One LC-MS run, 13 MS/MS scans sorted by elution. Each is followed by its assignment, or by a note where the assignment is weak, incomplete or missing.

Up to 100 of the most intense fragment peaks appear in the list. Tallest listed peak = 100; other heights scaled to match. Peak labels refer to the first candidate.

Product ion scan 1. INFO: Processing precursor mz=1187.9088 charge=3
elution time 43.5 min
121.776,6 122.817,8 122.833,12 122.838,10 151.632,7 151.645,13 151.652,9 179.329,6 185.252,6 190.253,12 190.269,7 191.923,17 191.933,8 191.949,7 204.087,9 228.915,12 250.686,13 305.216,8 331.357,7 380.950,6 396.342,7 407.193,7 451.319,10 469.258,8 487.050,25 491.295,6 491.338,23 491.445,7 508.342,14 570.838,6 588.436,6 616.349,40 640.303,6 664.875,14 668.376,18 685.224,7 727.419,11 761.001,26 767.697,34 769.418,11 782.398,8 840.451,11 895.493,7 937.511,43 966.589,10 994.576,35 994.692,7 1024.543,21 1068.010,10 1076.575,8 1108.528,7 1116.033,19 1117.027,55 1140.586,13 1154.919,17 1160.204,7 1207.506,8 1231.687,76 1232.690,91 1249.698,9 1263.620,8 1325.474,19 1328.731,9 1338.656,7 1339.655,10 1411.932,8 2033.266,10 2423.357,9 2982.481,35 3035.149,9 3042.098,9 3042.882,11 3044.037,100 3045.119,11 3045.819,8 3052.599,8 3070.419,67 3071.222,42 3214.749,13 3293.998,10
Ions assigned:
- 305.22: tag ion
- 407.19: internal-PPPD
- 451.32: y_1
- 469.26: y_6++
- 508.34: y_2
- 616.35: b_9-H3PO4++
- 664.88: b_10-H3PO4++
- 668.38: y_3
- 727.42: b_3
- 769.42: y_4
- 782.40: y_12++
- 840.45: y_5
- 895.49: b_5
- 937.51: y_6
- 994.58: b_6
- 1024.54: y_7
- 1116.03: y_18++
- 1231.69: b_9-H3PO4
- 1232.69: b_9-H3PO4 M+1
- 1328.73: b_10-H3PO4
- 1338.66: y_10
- 1339.66: y_10 M+1
Top candidate: (+304.21)-HERPAVPGT(+79.97)PPPDC(+57.02)TPQAQDSPATC(+57.02)GK(+304.21) picked at isotope +2
Confidence: strong
Backbone bonds with an ion: 13 of 26

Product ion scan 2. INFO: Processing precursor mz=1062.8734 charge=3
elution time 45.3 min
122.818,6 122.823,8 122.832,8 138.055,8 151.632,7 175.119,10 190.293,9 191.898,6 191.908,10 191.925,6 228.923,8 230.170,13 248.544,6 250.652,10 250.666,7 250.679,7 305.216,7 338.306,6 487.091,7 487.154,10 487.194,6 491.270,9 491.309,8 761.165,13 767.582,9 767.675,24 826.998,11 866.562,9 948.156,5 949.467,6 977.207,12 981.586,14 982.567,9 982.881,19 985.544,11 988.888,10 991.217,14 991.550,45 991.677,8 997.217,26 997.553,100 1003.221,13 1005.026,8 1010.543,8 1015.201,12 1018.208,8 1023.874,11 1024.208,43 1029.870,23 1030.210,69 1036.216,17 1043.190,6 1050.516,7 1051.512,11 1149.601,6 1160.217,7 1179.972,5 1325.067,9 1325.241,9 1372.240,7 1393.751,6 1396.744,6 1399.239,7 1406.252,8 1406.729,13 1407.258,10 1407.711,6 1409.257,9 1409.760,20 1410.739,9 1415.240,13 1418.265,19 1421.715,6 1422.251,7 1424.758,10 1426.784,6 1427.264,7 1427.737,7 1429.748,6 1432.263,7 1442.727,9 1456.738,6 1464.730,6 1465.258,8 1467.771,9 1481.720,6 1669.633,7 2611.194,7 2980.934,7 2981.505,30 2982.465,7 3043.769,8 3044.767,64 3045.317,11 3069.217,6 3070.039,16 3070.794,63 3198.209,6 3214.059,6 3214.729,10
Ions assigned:
- 175.12: y_1
- 305.22: tag ion
- 866.56: b_2
- 949.47: y_9
- 981.59: b_3
- 1029.87: parent-H3PO4+++
- 1030.21: parent-H3PO4+++ M+1
- 1050.52: y_10
- 1051.51: y_10 M+1
- 1149.60: y_11
Top candidate: (+304.21)-K(+304.21)EDS(+79.97)K(+304.21)TS(+79.97)TSVTSVNQASTSR picked at isotope +1
Confidence: very weak
Not ruled out: (+304.21)-K(+304.21)EDSK(+304.21)TS(+79.97)TS(+79.97)VTSVNQASTSR picked at isotope +1, very weak; (+304.21)-K(+304.21)EDS(+79.97)K(+304.21)TSTS(+79.97)VTSVNQASTSR picked at isotope +1, very weak; (+304.21)-K(+304.21)EDSK(+304.21)TS(+79.97)T(+79.97)SVTSVNQASTSR picked at isotope +1, very weak
The doubt is over which residue is modified.

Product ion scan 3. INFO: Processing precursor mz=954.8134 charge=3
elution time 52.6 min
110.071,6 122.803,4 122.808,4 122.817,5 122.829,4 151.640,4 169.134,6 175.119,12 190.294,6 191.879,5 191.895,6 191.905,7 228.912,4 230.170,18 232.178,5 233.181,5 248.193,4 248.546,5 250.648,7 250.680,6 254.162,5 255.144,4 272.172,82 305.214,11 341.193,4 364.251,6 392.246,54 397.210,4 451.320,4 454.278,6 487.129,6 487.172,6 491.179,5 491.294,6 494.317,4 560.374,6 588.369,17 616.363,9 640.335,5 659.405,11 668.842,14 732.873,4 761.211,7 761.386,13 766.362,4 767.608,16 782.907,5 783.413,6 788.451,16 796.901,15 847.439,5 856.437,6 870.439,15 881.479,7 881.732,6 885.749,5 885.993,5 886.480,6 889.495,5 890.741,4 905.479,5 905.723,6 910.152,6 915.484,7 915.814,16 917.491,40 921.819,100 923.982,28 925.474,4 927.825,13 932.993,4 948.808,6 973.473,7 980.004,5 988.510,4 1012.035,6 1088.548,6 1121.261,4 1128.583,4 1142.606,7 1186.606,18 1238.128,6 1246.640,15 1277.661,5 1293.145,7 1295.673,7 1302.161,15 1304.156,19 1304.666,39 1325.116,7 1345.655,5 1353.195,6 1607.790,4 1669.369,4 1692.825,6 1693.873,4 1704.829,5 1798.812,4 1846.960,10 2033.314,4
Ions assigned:
- 175.12: y_1
- 254.16: y_2-H2O
- 255.14: y_2-NH3
- 272.17: y_2
- 305.21: tag ion
- 341.19: y_3-H3PO4
- 364.25: a_1
- 392.25: b_1
- 397.21: internal-PVAE
- 454.28: y_4-H3PO4
- 494.32: y_6-H3PO4++
- 560.37: a_3
- 588.37: b_3
- 659.41: b_4
- 788.45: b_5
- 889.50: a_6
- 917.49: b_6
- 921.82: parent-H3PO4+++
- 923.98: y_16-H3PO4++
- 948.81: parent-NH3+++
- 988.51: y_17-H3PO4++
- 1088.55: y_19-H3PO4++
- 1128.58: b_9
- 1186.61: y_21-H3PO4++
- 1246.64: b_20-H3PO4++
- 1846.96: y_16-H3PO4
Top candidate: (+304.21)-SPVAEEPGGSGSNSSETK(+304.21)LS(+79.97)PR picked at isotope +1
Confidence: strong
Backbone bonds with an ion: 8 of 21

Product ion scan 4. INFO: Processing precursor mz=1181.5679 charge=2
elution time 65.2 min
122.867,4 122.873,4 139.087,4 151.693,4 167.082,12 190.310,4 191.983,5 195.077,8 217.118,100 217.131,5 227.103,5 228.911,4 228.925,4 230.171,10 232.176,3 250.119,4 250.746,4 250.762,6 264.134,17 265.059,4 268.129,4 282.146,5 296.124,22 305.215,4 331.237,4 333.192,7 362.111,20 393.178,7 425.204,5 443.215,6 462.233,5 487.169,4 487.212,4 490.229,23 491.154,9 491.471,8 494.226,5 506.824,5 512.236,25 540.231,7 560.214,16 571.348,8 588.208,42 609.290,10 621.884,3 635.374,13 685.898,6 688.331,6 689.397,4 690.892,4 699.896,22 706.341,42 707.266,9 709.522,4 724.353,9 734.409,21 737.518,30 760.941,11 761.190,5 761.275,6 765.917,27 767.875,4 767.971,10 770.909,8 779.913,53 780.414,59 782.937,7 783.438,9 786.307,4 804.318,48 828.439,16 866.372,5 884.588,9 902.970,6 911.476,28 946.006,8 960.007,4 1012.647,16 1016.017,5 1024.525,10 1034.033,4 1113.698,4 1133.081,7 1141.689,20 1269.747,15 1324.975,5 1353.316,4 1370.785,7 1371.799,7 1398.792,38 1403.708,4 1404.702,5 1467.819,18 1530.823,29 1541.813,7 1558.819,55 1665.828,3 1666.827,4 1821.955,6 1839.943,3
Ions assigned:
- 217.12: y_2
- 227.10: internal-PE
- 265.06: internal-PS(+79.97)
- 305.22: tag ion
- 362.11: internal-PPS(+79.97)
- 425.20: y_4-H2O
- 443.22: y_4
- 491.15: internal-PS(+79.97)PE
- 512.24: y_5-H3PO4
- 588.21: internal-PPS(+79.97)PE
- 609.29: y_6-H3PO4
- 706.34: y_7-H3PO4
- 707.27: y_6
- 709.52: a_1
- 737.52: b_1
- 770.91: b_7-H2O++
- 779.91: b_7++
- 780.41: b_7++ M+1
- 786.31: y_7-H2O
- 804.32: y_7
- 828.44: b_8++
- 866.37: y_8-H3PO4
- 884.59: b_2
- 911.48: b_10-H3PO4++
- 960.01: b_11-H3PO4++
- 1012.65: b_3
- 1024.53: b_12-H3PO4++
- 1113.70: a_4
- 1141.69: b_4
- 1269.75: b_5
- 1398.79: b_6
- 1530.82: a_7
- 1558.82: b_7
- 1821.96: b_10-H3PO4
Top candidate: (+304.21)-K(+304.21)FQEQEC(+57.02)PPS(+79.97)PEPT
Confidence: very strong
Backbone bonds with an ion: 10 of 13

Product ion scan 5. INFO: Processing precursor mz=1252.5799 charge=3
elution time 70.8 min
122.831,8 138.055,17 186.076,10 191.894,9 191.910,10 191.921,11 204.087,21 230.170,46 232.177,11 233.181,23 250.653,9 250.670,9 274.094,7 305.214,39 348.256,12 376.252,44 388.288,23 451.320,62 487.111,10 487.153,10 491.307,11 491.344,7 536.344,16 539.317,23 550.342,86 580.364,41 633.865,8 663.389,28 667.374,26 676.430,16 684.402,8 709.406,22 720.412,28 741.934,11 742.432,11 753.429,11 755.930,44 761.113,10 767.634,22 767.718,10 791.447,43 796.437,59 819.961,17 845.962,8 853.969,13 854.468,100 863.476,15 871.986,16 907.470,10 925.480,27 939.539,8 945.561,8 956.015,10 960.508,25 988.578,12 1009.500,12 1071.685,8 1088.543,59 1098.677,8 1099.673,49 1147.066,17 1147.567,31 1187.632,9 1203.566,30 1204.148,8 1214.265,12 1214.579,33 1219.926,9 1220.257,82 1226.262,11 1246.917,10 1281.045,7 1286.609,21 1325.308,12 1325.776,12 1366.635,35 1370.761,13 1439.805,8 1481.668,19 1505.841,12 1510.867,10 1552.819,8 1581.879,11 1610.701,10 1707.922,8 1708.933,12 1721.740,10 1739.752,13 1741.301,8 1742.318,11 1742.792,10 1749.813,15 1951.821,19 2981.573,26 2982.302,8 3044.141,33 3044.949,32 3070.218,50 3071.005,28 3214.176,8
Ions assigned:
- 305.21: tag ion
- 348.26: a_1
- 376.25: b_1
- 451.32: y_1
- 539.32: b_2
- 550.34: b_4++
- 580.36: y_2
- 663.39: b_6++
- 667.37: b_3
- 720.41: b_7++
- 755.93: b_8++
- 791.45: b_9++
- 819.96: b_10++
- 854.47: b_11-H3PO4++
- 907.47: y_5-NH3
- 960.51: b_13-H3PO4++
- 1009.50: b_13++
- 1071.69: a_4
- 1099.67: b_4
- 1147.07: b_16-H3PO4++
- 1147.57: b_16-H3PO4++ M+1
- 1219.93: parent-H3PO4+++
- 1246.92: parent-NH3+++
- 1325.78: b_6
- 1439.81: b_7
- 1510.87: b_8
- 1581.88: b_9
- 1707.92: b_11-H3PO4
- 1708.93: b_11-H3PO4 M+1
- 1721.74: y_11-NH3
Top candidate: (+304.21)-AYQK(+304.21)PENAAGS(+79.97)PDEEDYDYESQEK(+304.21)
Confidence: very strong
Backbone bonds with an ion: 12 of 23

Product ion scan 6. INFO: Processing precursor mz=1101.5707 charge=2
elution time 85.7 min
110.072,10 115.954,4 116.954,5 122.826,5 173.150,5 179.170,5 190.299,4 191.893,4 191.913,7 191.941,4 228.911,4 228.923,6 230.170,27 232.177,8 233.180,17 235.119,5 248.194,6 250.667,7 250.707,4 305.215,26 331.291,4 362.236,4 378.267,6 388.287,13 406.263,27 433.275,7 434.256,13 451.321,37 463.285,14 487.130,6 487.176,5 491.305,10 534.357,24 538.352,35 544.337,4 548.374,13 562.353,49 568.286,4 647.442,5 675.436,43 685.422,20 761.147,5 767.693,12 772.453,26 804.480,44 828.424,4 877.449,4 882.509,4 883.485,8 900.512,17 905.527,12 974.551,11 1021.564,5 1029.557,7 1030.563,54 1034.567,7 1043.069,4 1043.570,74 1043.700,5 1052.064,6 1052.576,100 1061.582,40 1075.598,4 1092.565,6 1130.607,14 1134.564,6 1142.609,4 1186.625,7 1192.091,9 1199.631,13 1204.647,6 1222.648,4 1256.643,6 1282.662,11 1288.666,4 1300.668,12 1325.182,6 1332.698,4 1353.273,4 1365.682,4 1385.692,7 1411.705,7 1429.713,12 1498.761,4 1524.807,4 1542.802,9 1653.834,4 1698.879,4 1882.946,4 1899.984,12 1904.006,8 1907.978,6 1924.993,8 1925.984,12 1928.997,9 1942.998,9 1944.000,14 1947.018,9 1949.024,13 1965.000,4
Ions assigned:
- 305.22: tag ion
- 378.27: a_1
- 406.26: b_1
- 451.32: y_1
- 463.29: b_2
- 534.36: a_3
- 538.35: y_2
- 544.34: b_3-H2O
- 562.35: b_3
- 647.44: a_4
- 675.44: b_4
- 685.42: y_3
- 772.45: y_4
- 804.48: b_5
- 882.51: y_5-H2O
- 883.49: y_5-NH3
- 900.51: y_5
- 974.55: b_7-H3PO4
- 1029.56: y_6
- 1052.58: parent-H3PO4++
- 1075.60: b_8-H3PO4
- 1092.57: parent-H2O++
- 1130.61: y_7
- 1199.63: y_8-H2O
- 1204.65: b_9-H3PO4
- 1300.67: y_9-H3PO4
- 1332.70: b_10-H3PO4
- 1429.71: y_10-H3PO4
- 1542.80: y_11-H3PO4
- 1653.83: b_13-H3PO4
- 1698.88: y_13-H3PO4
Top candidate: (+304.21)-TGVIQ(+0.98)T(+79.97)STEQSFSK(+304.21)
Confidence: strong
Backbone bonds with an ion: 12 of 13

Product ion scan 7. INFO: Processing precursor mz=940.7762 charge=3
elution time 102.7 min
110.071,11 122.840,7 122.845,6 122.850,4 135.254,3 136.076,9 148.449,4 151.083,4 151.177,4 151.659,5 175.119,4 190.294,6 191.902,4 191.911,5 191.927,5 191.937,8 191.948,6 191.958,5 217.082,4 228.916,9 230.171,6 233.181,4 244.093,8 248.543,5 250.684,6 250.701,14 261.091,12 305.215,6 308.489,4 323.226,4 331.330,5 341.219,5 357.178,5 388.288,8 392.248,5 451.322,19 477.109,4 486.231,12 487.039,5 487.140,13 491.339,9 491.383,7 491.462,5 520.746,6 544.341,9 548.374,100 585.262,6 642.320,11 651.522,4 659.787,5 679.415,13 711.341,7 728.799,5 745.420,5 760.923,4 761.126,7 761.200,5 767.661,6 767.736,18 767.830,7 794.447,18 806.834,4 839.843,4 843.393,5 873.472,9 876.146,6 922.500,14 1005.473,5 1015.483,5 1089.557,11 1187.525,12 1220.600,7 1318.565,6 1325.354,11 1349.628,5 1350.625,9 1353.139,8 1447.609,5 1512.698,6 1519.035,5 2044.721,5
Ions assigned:
- 136.08: imm(Y)
- 217.08: internal-SE
- 244.09: internal-QD
- 261.09: internal-EM
- 305.22: tag ion
- 357.18: internal-LQD
- 451.32: y_1
- 544.34: b_3-H3PO4
- 548.37: y_2
- 642.32: b_3
- 679.42: y_3
- 711.34: b_4-H2O
- 745.42: b_5-H3PO4
- 794.45: y_4
- 843.39: b_5
- 873.47: b_6-H3PO4
- 922.50: y_5
- 1089.56: b_8-H3PO4
- 1187.53: b_8
- 1220.60: b_9-H3PO4
- 1318.57: b_9
- 1349.63: b_10-H3PO4
- 1350.63: b_10-H3PO4 M+1
- 1447.61: b_10
- 1512.70: b_11-H3PO4
Top candidate: (+304.21)-S(+79.97)VASNQSEMEYSSLQDMPK(+304.21) picked at isotope +1
Confidence: strong
Backbone bonds with an ion: 10 of 18

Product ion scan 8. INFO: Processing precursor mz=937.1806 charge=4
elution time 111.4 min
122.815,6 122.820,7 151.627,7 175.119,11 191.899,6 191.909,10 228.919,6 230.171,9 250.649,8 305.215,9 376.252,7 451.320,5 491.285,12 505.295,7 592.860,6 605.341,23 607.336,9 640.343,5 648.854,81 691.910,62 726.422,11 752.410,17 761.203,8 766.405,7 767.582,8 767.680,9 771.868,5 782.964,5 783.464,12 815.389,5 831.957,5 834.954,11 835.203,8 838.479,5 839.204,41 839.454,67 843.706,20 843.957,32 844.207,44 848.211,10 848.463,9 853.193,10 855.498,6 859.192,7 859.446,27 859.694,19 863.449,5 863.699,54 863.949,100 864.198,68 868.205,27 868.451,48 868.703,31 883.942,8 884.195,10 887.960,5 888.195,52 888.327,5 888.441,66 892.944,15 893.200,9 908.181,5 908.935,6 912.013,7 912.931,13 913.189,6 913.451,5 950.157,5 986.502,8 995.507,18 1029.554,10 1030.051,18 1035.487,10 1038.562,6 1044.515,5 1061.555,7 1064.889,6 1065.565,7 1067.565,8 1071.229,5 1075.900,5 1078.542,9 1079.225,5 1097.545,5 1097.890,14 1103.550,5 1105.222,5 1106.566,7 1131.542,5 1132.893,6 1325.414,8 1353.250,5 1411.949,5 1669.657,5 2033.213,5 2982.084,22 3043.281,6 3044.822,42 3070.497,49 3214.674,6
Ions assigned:
- 175.12: y_1
- 305.22: tag ion
- 376.25: b_1
- 505.30: b_2
- 592.86: y_7++
- 605.34: y_5
- 607.34: b_9++
- 648.85: b_10-H3PO4++
- 691.91: y_9++
- 726.42: y_10-H3PO4++
- 752.41: y_6
- 766.41: y_10-H2O++
- 782.96: y_11-H3PO4++
- 831.96: y_11++
- 887.96: y_12-NH3++
- 912.01: y_13-H3PO4++
- 995.51: y_14-H3PO4++
- 1035.49: y_14-H2O++
Top candidate: (+304.21)-AEHGSGLTRT(+79.97)PS(+79.97)S(+79.97)EEIS(+79.97)PTK(+304.21)FPGLYR
Confidence: strong
Backbone bonds with an ion: 9 of 25

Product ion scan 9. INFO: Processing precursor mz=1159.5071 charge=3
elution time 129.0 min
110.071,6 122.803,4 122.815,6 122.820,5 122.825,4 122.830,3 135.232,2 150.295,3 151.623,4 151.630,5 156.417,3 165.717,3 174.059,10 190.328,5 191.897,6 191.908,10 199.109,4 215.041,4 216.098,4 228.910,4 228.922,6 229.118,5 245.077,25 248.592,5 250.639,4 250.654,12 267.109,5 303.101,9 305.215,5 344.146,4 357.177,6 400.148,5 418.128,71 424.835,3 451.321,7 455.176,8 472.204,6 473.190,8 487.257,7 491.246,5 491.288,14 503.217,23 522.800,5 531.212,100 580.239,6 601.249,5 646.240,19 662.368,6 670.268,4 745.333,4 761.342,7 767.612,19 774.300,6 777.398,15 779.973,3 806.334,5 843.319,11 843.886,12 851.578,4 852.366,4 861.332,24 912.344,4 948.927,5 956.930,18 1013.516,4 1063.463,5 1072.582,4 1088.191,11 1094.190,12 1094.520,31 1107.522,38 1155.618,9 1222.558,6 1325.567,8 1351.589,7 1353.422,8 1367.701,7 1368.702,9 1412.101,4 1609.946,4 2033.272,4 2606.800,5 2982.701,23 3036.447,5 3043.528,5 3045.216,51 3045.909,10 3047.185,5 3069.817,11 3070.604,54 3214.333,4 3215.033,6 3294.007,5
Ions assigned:
- 110.07: imm(H)
- 305.22: tag ion
- 662.37: b_3
- 777.40: b_4
- 843.89: y_14++
- 956.93: y_16++
- 1072.58: b_7-H3PO4
- 1107.52: y_9
- 1222.56: y_10
- 1351.59: b_8
Top candidate: (+304.21)-ELDDIS(+79.97)LT(+79.97)PDPEPTHEDPNYLMANER picked at isotope +1
Confidence: moderate

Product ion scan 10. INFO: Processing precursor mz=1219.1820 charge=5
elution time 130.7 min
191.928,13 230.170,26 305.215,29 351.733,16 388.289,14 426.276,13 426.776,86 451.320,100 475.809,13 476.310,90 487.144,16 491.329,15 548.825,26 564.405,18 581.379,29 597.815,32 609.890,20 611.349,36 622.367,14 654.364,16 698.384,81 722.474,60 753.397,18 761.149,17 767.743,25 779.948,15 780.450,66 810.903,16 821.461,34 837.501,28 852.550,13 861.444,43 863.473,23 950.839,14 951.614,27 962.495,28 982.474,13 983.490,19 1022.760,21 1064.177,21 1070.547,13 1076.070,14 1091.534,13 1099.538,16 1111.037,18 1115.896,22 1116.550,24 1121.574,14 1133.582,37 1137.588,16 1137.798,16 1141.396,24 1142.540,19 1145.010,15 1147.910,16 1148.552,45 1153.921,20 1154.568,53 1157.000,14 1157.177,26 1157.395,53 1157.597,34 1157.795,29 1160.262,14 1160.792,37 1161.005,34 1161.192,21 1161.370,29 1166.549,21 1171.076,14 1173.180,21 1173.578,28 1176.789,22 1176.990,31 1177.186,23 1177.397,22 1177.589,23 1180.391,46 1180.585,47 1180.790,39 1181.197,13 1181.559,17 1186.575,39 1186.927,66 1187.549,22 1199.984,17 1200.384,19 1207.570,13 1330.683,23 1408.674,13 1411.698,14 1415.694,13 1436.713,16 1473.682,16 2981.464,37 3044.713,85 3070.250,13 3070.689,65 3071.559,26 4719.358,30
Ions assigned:
- 305.22: tag ion
- 426.78: b_2++
- 451.32: y_1
- 476.31: b_3++
- 564.41: y_2
- 581.38: b_5++
- 609.89: b_6++
- 722.47: y_4
- 780.45: b_9++
- 821.46: b_14+++
- 837.50: y_5
- 852.55: b_2
- 951.61: b_3
- 983.49: b_18+++
Top candidate: (+304.21)-K(+304.21)DVPLGPEDPK(+304.21)EEDGS(+79.97)FDYS(+79.97)DEDNK(+304.21)PLQGS(+79.97)QTS(+79.97)LDGTIK(+304.21)
Confidence: very weak
Not ruled out: (+304.21)-K(+304.21)DVPLGPEDPK(+304.21)EEDGS(+79.97)FDYS(+79.97)DEDNK(+304.21)PLQGSQT(+79.97)S(+79.97)LDGTIK(+304.21), very weak; (+304.21)-K(+304.21)DVPLGPEDPK(+304.21)EEDGSFDYS(+79.97)DEDNK(+304.21)PLQGS(+79.97)QT(+79.97)S(+79.97)LDGTIK(+304.21), very weak; (+304.21)-K(+304.21)DVPLGPEDPK(+304.21)EEDGS(+79.97)FDYS(+79.97)DEDNK(+304.21)PLQGS(+79.97)QT(+79.97)SLDGTIK(+304.21), very weak
The doubt is over which residue is modified.

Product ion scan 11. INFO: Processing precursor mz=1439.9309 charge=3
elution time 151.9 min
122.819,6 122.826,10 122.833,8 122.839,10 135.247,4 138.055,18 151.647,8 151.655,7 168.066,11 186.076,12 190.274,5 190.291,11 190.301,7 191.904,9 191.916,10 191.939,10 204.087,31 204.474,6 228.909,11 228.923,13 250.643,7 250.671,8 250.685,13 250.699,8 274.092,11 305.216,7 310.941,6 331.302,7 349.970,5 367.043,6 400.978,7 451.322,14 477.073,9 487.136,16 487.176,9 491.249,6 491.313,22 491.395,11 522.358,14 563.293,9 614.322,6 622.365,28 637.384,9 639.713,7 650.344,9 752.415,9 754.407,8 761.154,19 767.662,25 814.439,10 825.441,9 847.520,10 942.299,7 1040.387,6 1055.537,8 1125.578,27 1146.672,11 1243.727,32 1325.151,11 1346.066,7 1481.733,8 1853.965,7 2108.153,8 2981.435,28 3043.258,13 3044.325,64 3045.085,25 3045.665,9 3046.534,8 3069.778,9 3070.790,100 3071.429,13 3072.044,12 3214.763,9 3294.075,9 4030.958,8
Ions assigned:
- 305.22: tag ion
- 451.32: y_1
- 522.36: y_2
- 563.29: y_7++
- 637.38: y_3
- 752.42: y_4
- 754.41: b_4
- 825.44: b_5
- 1055.54: b_7
- 1125.58: y_7
Top candidate: (+304.21)-GQTYATEWS(+79.97)DDES(+79.97)GNPFGGNEAN(+0.98)GGANPFEDDAK(+304.21) picked at isotope +1
Confidence: very weak
Not ruled out: (+304.21)-GQTYATEWS(+79.97)DDES(+79.97)GNPFGGNEANGGANPFEDDAK(+304.21) picked at isotope +2, very weak; (+304.21)-GQTYATEWS(+79.97)DDES(+79.97)GNPFGGNEANGGAN(+0.98)PFEDDAK(+304.21) picked at isotope +1, very weak; (+304.21)-GQTYATEWS(+79.97)DDES(+79.97)GNPFGGN(+0.98)EANGGANPFEDDAK(+304.21) picked at isotope +1, very weak
The extra dalton could be deamidation or an isotope peak.

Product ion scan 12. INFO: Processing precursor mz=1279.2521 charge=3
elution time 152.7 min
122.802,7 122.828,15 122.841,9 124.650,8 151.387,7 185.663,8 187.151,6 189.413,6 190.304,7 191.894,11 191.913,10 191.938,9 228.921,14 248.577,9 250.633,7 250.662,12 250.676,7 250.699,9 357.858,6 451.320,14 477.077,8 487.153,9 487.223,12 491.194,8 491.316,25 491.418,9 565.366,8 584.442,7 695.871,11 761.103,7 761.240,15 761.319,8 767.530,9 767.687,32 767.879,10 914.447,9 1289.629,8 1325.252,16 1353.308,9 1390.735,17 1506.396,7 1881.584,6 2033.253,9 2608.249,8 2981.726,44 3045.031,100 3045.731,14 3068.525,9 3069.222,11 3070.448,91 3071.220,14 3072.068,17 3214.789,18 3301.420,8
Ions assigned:
- 451.32: y_1
- 565.37: y_2
- 695.87: y_9++
- 914.45: b_5
- 1289.63: b_8
- 1390.74: y_9
Top candidate: (+304.21)-STYEEFVEGTGS(+79.97)LDEDTSLPEGLQDWNK(+304.21) picked at isotope +1
Confidence: very weak
Not ruled out: (+304.21)-STYEEFVEGTGSLDEDTS(+79.97)LPEGLQDWNK(+304.21) picked at isotope +1, very weak; (+304.21)-STYEEFVEGT(+79.97)GSLDEDTSLPEGLQDWNK(+304.21) picked at isotope +1, very weak; (+304.21)-STYEEFVEGTGSLDEDT(+79.97)SLPEGLQDWNK(+304.21) picked at isotope +1, very weak
The doubt is over which residue is modified.

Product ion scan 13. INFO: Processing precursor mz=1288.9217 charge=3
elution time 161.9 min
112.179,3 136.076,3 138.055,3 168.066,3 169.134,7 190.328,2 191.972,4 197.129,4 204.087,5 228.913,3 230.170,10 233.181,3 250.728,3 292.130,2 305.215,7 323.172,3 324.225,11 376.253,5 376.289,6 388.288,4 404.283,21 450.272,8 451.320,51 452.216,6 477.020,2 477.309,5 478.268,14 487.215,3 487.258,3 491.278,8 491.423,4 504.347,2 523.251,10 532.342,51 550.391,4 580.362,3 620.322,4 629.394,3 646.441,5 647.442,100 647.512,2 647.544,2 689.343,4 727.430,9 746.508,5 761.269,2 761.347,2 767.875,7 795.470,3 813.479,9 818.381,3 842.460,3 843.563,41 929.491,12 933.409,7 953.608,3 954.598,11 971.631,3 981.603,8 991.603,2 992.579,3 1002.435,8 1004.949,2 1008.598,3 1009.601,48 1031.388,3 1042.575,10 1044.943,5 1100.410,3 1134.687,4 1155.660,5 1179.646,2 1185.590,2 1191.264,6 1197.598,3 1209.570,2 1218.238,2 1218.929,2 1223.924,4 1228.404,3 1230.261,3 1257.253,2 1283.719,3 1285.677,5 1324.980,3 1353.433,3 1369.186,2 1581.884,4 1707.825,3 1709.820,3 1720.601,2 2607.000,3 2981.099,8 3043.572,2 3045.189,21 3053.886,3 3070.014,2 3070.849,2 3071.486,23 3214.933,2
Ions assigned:
- 305.22: tag ion
- 376.25: b_1
- 451.32: y_1
- 491.28: b_2
- 580.36: y_2
- 620.32: b_3
- 689.34: b_4-H3PO4
- 727.43: y_3
- 818.38: b_5-H3PO4
- 842.46: y_4
- 929.49: y_5
- 933.41: b_6-H3PO4
- 1031.39: b_6
- 1042.58: y_6
- 1100.41: b_7-H3PO4
- 1155.66: y_7
- 1283.72: y_8
- 1581.88: y_11
Top candidate: (+304.21)-ADES(+79.97)EDS(+79.97)PDS(+79.97)C(+57.02)K(+304.21)NGQLQILSDFEK(+304.21)
Confidence: very strong
Backbone bonds with an ion: 13 of 23

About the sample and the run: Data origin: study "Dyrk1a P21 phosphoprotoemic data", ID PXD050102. Sample from Mus musculus. The study characterises knock-in mice carrying a human autism-linked Dyrk1a frameshift mutation (I48K) and tests whether early chronic lithium treatment rescues their phenotypes. Whole-brain phospho-proteomes were compared between wild-type and mutant mice, vehicle- or lithium-treated, at postnatal day 21. Only two fraction runs are deposited, so each run likely holds several conditions. Experimental condition: material: whole brain; time: postnatal day 21; extract: phosphopeptide immunoaffinity enrichment. Protease for the digest: trypsin. The mass spectrometer used was Orbitrap Fusion, with HCD as the fragmentation method.